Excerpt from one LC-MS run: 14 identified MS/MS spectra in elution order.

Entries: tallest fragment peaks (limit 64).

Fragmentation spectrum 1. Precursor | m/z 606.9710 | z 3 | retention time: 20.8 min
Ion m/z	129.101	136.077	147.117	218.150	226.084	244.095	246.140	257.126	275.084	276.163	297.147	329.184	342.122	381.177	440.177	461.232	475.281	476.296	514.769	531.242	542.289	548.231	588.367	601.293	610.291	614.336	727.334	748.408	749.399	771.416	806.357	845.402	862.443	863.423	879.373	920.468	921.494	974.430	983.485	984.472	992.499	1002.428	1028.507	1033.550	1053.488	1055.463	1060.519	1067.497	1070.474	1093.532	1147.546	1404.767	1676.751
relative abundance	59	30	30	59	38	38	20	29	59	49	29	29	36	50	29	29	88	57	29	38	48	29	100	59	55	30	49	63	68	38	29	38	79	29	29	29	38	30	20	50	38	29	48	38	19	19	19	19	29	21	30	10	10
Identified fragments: 218.15 = y2; 475.28 = y5; 588.37 = y6; 748.41 = y7; 862.44 = y8; 329.18 = b3; 542.29 = b5; 129.10 = y1-H2O; 845.40 = y8-NH3; 1053.49 = b10-H2O; 601.29 = precursor-NH3^3
Leading candidate: AKENVNATENC(+57.02)ISAVAK
How sure: 0.90
Modified residues: carbamidomethylation on C11; Calculated monoisotopic mass: 1817.8942 Da; Mass error: -1.6 ppm; Share of listed intensity explained: 31%; Observed mass: 1817.891 Da; Stretches of unproven order: A1-E3, N4-V5, N6-E9, S13-V15, A16-K17

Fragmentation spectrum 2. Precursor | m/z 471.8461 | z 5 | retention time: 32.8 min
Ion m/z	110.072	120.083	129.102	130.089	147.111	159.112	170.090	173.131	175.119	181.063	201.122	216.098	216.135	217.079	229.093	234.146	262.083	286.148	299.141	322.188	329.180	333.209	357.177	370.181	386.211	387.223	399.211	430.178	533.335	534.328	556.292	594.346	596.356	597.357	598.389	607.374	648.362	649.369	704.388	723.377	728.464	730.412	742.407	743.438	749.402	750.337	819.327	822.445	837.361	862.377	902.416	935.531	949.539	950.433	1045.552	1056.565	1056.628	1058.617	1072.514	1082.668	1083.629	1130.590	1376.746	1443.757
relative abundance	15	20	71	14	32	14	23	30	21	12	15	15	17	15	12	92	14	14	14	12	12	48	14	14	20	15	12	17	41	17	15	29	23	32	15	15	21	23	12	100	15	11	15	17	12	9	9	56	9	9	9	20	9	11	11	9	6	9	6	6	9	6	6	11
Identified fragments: 147.11 = y1; 234.15 = y2; 333.21 = y3; 533.34 = y5; 648.36 = y6; 749.40 = y7; 262.08 = b2; 129.10 = y1-H2O; 216.14 = y2-H2O; 430.18 = b4-H2O; 322.19 = internal-IAH; 387.22 = internal-SLVS; 110.07 = H immonium
Leading candidate: NM(+15.99)SVIAHVDHGKSTLTDSLVSK
How sure: 0.90
Modified residues: oxidation on M2; Calculated monoisotopic mass: 2354.1900 Da; Mass error: +1.7 ppm; Share of listed intensity explained: 32%; Observed mass: 2354.194 Da; Stretches of unproven order: N1-M2, S3-L15, S18-L19

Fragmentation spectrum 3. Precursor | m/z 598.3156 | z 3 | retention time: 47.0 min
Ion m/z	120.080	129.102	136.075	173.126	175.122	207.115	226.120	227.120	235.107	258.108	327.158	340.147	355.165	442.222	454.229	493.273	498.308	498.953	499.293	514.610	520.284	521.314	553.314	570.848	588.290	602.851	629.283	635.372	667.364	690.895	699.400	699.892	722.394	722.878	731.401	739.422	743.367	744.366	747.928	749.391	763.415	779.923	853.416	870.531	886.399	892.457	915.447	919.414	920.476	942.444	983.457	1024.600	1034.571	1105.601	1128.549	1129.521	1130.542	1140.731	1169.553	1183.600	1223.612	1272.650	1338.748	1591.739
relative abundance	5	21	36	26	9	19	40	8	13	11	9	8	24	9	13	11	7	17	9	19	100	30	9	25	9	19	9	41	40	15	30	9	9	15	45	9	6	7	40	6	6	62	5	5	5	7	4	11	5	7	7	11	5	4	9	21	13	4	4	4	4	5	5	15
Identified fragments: 175.12 = y1; 1034.57 = y9; 1105.60 = y10; 553.31 = y10^2; 602.85 = y11^2; 667.36 = y12^2; 731.40 = y13^2; 779.92 = y14^2; 520.28 = y14^3; 235.11 = b2; 498.31 = y4-NH3; 870.53 = y8-NH3; 521.31 = y10-CH4SO^2; 570.85 = y11-CH4SO^2; 635.37 = y12-CH4SO^2; 699.40 = y13-CH4SO^2; 722.39 = y13-H2O^2; 722.88 = y13-NH3^2; 747.93 = y14-CH4SO^2; 207.12 = a2; 355.17 = internal-PQE; 454.23 = internal-PQEV; 136.08 = Y immonium
Leading candidate: YAPQEVAM(+15.99)ATVTALRR
How sure: 0.90
Modified residues: oxidation on M8; Calculated monoisotopic mass: 1791.9302 Da; Mass error: -2.9 ppm; Share of listed intensity explained: 59%; Observed mass: 1791.925 Da; Stretches of unproven order: Y1-A2, M8-R15

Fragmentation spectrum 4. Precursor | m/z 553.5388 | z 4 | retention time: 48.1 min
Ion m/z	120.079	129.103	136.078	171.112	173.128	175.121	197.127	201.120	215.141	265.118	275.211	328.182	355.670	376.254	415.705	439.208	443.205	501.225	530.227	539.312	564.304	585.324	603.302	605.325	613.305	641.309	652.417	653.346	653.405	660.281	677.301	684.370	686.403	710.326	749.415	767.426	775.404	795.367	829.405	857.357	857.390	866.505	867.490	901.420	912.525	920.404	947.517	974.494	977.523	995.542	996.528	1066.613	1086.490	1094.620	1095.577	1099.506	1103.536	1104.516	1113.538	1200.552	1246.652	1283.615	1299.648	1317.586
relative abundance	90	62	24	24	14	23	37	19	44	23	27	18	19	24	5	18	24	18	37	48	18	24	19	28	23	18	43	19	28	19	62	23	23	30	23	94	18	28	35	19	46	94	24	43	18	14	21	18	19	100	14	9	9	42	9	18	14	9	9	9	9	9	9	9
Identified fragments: 275.21 = y2; 376.25 = y3; 539.31 = y4; 767.43 = y6; 866.51 = y7; 995.54 = y8; 1094.62 = y9; 129.10 = y1-H2O; 749.42 = y6-H2O; 977.52 = y8-H2O; 901.42 = b8-H2O; 1099.51 = b10-H2O; 215.14 = a2; 120.08 = F immonium; 136.08 = Y immonium
Leading candidate: EIFDSRGNPTVEVDLYTKK
How sure: 0.90
Modified residues: none; Calculated monoisotopic mass: 2210.1219 Da; Mass error: +1.9 ppm; Share of listed intensity explained: 42%; Observed mass: 2210.126 Da; Stretches of unproven order: E1-T10, D14-L15

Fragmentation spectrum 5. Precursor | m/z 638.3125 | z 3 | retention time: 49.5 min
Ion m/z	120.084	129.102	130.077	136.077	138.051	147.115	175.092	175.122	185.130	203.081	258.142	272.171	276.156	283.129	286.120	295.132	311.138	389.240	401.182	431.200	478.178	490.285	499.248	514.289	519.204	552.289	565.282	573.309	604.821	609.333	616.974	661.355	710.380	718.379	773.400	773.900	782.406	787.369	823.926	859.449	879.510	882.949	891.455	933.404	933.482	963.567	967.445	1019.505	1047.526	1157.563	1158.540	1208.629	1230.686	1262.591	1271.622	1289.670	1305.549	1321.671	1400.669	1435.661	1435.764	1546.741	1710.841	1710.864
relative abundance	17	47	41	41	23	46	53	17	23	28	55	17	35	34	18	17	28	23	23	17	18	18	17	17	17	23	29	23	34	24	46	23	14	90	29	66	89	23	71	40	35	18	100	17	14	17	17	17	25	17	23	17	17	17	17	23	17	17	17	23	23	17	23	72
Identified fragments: 147.12 = y1; 276.16 = y2; 389.24 = y3; 710.38 = y6; 490.29 = y8^2; 1208.63 = y10; 604.82 = y10^2; 661.36 = y11^2; 1435.76 = y12; 718.38 = y12^2; 782.41 = y13^2; 1710.84 = y14; 891.46 = y15^2; 203.08 = b2; 478.18 = b4; 129.10 = y1-H2O; 258.14 = y2-H2O; 773.40 = y13-H2O^2; 773.90 = y13-NH3^2; 859.45 = y15-CH4SO^2; 882.95 = y15-NH3^2; 175.09 = a2; 185.13 = internal-LA; 136.08 = Y immonium
Leading candidate: MAM(+15.99)QNLNDRLASYLEK
How sure: 0.95
Modified residues: oxidation on M3; Calculated monoisotopic mass: 1911.9183 Da; Mass error: -1.4 ppm; Share of listed intensity explained: 50%; Observed mass: 1911.916 Da; Stretches of unproven order: N7-D8, R9-L10, A11-Y13

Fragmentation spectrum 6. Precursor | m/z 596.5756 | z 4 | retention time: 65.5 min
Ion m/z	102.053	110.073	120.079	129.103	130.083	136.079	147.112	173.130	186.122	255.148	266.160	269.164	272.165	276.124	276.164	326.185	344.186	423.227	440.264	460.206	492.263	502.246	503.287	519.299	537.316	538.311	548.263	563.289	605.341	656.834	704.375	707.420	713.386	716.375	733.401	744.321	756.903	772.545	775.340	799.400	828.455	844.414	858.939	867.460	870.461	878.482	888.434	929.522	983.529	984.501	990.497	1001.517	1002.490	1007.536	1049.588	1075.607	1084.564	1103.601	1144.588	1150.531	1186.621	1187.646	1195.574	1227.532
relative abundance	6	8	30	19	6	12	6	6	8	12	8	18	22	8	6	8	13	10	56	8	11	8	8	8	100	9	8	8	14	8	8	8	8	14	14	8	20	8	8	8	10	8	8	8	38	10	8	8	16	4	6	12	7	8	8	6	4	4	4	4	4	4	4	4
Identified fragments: 440.26 = y4; 537.32 = y5; 269.16 = y5^2; 707.42 = y7; 775.34 = b7; 888.43 = b8; 1001.52 = b9; 1186.62 = b11; 867.46 = b16^2; 255.15 = y2-NH3; 326.19 = y3-NH3; 423.23 = y4-NH3; 984.50 = b9-NH3; 492.26 = b9-H2O^2; 858.94 = b16-NH3^2; 344.19 = internal-ELT; 120.08 = F immonium
Leading candidate: AMTKDNNLLGKFELTGIPPAPR
How sure: 0.90
Modified residues: none; Calculated monoisotopic mass: 2382.2730 Da; Mass error: +0.1 ppm; Share of listed intensity explained: 42%; Observed mass: 2382.273 Da; Stretches of unproven order: A1-N7, G10-K11, F12-T15, P19-R22

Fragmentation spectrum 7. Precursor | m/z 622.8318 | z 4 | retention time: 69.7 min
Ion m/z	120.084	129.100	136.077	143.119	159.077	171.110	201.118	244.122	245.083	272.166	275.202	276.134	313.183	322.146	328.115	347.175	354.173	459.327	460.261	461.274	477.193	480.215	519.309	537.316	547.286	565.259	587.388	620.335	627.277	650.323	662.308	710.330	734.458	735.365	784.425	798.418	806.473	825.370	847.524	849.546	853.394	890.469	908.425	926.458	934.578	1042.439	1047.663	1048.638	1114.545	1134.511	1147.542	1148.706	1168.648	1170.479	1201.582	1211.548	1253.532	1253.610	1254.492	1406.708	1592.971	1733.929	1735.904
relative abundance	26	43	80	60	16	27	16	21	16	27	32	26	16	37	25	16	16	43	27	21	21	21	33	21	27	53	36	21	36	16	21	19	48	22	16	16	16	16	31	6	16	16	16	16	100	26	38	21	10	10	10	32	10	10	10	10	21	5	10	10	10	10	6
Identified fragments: 459.33 = y4; 587.39 = y5; 734.46 = y6; 847.52 = y7; 934.58 = y8; 1047.66 = y9; 1148.71 = y10; 171.11 = b2; 620.34 = b6; 735.37 = b7; 1211.55 = b11; 129.10 = y1-H2O; 1735.90 = y15-H2O; 926.46 = y16-NH3^2; 143.12 = a2; 461.27 = internal-ISLF; 477.19 = internal-DPYT; 136.08 = Y immonium
Leading candidate: AVTGYKDPYTDETISLFQALKK
How sure: 0.99
Modified residues: none; Calculated monoisotopic mass: 2487.2897 Da; Mass error: +3.4 ppm; Share of listed intensity explained: 43%; Observed mass: 2487.298 Da; Stretches of unproven order: A1-V2, T3-K6, P8-D11, A19-K22

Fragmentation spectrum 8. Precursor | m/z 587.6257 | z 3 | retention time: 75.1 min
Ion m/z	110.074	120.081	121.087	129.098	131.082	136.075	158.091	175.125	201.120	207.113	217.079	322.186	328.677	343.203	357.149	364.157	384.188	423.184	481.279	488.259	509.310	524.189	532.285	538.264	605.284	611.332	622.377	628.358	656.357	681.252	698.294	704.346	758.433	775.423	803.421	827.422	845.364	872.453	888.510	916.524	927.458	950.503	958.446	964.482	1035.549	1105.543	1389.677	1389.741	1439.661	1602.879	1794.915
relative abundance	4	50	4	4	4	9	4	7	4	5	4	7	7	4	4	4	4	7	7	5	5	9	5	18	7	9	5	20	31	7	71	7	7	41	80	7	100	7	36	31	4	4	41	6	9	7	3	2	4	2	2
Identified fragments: 322.19 = y2; 538.26 = y4; 698.29 = y5; 845.36 = y6; 423.18 = y6^2; 958.45 = y7; 656.36 = b6; 328.68 = b6^2; 803.42 = b7; 532.29 = b9^2; 1439.66 = b12; 158.09 = y1-NH3; 628.36 = a6; 775.42 = a7; 120.08 = F immonium
Leading candidate: RPPSAFFIFC(+57.02)SEFR
How sure: 0.90
Modified residues: carbamidomethylation on C10; Calculated monoisotopic mass: 1759.8504 Da; Mass error: +2.7 ppm; Share of listed intensity explained: 66%; Observed mass: 1759.855 Da; Stretches of unproven order: R1-F6, S11-E12, F13-R14

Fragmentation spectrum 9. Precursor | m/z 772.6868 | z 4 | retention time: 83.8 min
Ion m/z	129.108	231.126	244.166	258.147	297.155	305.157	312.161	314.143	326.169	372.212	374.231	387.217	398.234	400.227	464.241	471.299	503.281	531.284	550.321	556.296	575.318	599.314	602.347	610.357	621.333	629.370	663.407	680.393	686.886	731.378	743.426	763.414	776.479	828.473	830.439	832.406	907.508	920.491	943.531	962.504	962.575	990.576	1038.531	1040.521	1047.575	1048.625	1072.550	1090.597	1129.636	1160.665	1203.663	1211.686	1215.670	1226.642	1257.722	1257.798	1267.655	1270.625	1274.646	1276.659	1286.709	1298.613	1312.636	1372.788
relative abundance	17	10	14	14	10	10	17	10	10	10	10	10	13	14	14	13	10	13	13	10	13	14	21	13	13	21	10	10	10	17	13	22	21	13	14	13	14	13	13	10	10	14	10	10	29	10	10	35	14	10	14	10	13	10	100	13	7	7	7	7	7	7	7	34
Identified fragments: 471.30 = y4; 990.58 = y8; 1047.58 = y9; 1160.67 = y10; 1257.72 = y11; 629.37 = y11^2; 686.89 = y12^2; 743.43 = y13^2; 828.47 = y15^2; 907.51 = y17^2; 663.41 = b6; 776.48 = b7; 1090.60 = b10; 1203.66 = b11; 602.35 = b11^2; 258.15 = y2-NH3; 326.17 = internal-IDP
Leading candidate: KHGLNLLDAQLATGGIIDPIGSYRLPVQK
How sure: 0.90
Modified residues: none; Calculated monoisotopic mass: 3086.7241 Da; Mass error: -1.9 ppm; Share of listed intensity explained: 39%; Observed mass: 3086.718 Da; Stretches of unproven order: K1-L6, D8-Q10, T13-G14, G15-I16, S22-L25, P26-K29

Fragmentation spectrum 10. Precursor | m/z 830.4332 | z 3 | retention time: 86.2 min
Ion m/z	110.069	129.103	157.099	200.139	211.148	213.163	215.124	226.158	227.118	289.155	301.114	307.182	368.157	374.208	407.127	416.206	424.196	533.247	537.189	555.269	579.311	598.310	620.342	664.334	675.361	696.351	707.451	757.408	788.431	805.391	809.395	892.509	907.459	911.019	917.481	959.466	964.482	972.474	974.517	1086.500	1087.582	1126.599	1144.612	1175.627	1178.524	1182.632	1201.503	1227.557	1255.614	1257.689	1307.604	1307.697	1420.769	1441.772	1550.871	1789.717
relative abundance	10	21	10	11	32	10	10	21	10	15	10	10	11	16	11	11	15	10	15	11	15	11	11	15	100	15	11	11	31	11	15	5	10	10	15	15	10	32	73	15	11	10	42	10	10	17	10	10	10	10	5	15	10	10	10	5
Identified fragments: 675.36 = y6; 788.43 = y7; 917.48 = y8; 974.52 = y9; 1087.58 = y10; 1144.61 = y11; 1307.70 = y12; 1420.77 = y13; 972.47 = b8; 1182.63 = b10; 1126.60 = y11-H2O; 664.33 = b11-H2O^2; 374.21 = internal-PYL
Leading candidate: YGKSPYLYPLYGLGELPQGFAR
How sure: 0.90
Modified residues: none; Calculated monoisotopic mass: 2488.2791 Da; Mass error: -0.5 ppm; Share of listed intensity explained: 43%; Observed mass: 2488.278 Da; Stretches of unproven order: Y1-Y8, P17-R22

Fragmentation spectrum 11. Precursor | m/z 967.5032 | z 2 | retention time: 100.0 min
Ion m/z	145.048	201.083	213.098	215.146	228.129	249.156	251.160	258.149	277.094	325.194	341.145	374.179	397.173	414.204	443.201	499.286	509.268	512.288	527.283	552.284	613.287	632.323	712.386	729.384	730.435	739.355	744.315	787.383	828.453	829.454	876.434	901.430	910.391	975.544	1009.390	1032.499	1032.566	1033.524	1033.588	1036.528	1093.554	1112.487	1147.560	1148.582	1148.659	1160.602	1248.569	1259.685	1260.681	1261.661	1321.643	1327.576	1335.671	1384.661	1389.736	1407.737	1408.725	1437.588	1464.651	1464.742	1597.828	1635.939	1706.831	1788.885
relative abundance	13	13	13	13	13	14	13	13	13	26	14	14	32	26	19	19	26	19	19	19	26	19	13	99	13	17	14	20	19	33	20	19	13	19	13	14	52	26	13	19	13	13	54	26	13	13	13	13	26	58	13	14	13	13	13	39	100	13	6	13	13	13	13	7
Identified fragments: 729.38 = y6; 828.45 = y7; 975.54 = y8; 1032.57 = y9; 1147.56 = y10; 1260.68 = y11; 1407.74 = y12; 414.20 = b4; 527.28 = b5; 1389.74 = y12-H2O; 397.17 = b4-NH3; 509.27 = b5-H2O
Leading candidate: EGINIFLDGFVPTENLR
How sure: 0.99
Modified residues: none; Calculated monoisotopic mass: 1932.9945 Da; Mass error: -1.4 ppm; Share of listed intensity explained: 31%; Observed mass: 1932.992 Da; Stretches of unproven order: E1-N4, P12-R17

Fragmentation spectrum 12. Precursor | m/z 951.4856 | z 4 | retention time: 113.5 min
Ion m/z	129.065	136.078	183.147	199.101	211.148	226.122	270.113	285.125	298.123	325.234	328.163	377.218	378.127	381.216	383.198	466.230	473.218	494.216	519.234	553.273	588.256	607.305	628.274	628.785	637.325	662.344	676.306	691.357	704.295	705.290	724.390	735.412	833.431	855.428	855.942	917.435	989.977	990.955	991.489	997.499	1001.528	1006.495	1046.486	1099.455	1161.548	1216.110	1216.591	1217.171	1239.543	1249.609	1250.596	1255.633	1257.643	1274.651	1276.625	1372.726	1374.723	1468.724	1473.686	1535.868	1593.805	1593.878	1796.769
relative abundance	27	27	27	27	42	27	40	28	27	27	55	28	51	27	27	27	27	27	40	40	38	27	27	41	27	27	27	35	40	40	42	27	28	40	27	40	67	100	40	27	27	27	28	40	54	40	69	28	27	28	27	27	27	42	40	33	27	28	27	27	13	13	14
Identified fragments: 377.22 = y3; 855.43 = y15^2; 989.98 = y18^2; 1216.11 = y22^2; 129.07 = b2; 328.16 = b4; 917.44 = b9; 637.33 = b12^2; 1372.73 = b13; 1217.17 = b23^2; 1255.63 = b12-H2O; 378.13 = internal-DDF; 136.08 = Y immonium
Leading candidate: AGQAVDDFIDKLVPLLEPGDIIIDGGNSEYRDTTR
How sure: 0.90
Modified residues: none; Calculated monoisotopic mass: 3801.9061 Da; Mass error: +1.9 ppm; Share of listed intensity explained: 23%; Observed mass: 3801.913 Da; Stretches of unproven order: A1-G2, Q3-A4, V5-I9, D10-L12, P14-E17, P18-D20, D24-D32, T33-R35

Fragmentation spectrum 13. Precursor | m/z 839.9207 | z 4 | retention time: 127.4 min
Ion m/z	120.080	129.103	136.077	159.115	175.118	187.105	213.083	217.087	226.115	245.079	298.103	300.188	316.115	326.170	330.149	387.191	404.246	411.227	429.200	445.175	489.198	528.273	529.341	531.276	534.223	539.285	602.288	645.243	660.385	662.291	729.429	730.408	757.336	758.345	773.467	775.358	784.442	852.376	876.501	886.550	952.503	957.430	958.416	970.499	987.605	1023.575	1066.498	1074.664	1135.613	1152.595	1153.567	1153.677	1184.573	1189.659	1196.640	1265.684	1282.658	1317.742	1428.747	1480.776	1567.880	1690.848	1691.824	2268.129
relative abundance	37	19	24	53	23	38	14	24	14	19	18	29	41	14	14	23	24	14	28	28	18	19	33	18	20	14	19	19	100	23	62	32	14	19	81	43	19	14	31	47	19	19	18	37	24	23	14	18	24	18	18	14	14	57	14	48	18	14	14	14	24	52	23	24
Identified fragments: 175.12 = y1; 529.34 = y4; 660.39 = y5; 773.47 = y6; 886.55 = y7; 987.61 = y8; 1189.66 = y10; 1317.74 = y11; 1567.88 = y13; 784.44 = y13^2; 970.50 = y16^2; 662.29 = b6; 775.36 = b7; 1282.66 = y22-H2O^2; 330.15 = b3-NH3; 445.18 = b4-NH3; 645.24 = b6-NH3; 758.35 = b7-NH3; 957.43 = b9-H2O; 958.42 = b9-NH3; 298.10 = internal-DEA-H2O; 316.12 = internal-DEA; 429.20 = internal-DEAI; 120.08 = F immonium; 136.08 = Y immonium
Leading candidate: QAFDEAIAELDTLNEESYKDSTLIMQLLR
How sure: 0.90
Modified residues: none; Calculated monoisotopic mass: 3355.6494 Da; Mass error: +1.3 ppm; Share of listed intensity explained: 47%; Observed mass: 3355.654 Da; Stretches of unproven order: Q1-A6, A8-L13, N14-E16, S17-Y18, D20-S21, Q26-L28

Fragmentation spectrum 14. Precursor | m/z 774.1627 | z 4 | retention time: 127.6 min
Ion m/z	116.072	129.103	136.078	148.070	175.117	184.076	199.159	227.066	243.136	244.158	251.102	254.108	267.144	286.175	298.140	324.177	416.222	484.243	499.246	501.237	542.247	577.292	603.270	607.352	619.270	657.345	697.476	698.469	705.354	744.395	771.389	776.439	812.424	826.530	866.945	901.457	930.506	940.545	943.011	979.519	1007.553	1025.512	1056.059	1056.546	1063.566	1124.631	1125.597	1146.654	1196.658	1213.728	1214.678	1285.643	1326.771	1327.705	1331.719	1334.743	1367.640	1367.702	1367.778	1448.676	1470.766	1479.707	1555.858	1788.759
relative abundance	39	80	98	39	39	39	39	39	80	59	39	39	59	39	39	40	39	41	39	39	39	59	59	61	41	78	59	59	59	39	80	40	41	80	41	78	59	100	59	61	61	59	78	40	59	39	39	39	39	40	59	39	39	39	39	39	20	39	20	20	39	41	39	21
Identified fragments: 175.12 = y1; 697.48 = y6; 940.55 = y8; 607.35 = y11^2; 1326.77 = y12; 1007.55 = y18^2; 1056.06 = y19^2; 771.39 = b7; 1196.66 = y11-NH3; 298.14 = b3-NH3; 1063.57 = b10-NH3
Leading candidate: NLSDLIDLVPGLC(+57.02)EDLLSSVDQPLKIAR
How sure: 0.90
Modified residues: carbamidomethylation on C13; Calculated monoisotopic mass: 3092.6428 Da; Mass error: -6.8 ppm; Share of listed intensity explained: 21%; Observed mass: 3092.622 Da; Stretches of unproven order: N1-D7, L8-V9, G11-L16, S18-V20, D21-Q22, P23-A27

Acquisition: Organism: Cyprinus carpio. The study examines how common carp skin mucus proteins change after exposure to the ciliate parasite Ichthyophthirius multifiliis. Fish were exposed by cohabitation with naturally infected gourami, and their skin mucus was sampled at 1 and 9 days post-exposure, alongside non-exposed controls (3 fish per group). Sample details: material: skin mucus; treatment: Ichthyophthirius multifiliis exposure by cohabitation; time: 9 days post-exposure; group: exposed 9 days. Protein cleavage by trypsin. Which instrument? TripleTOF 5600.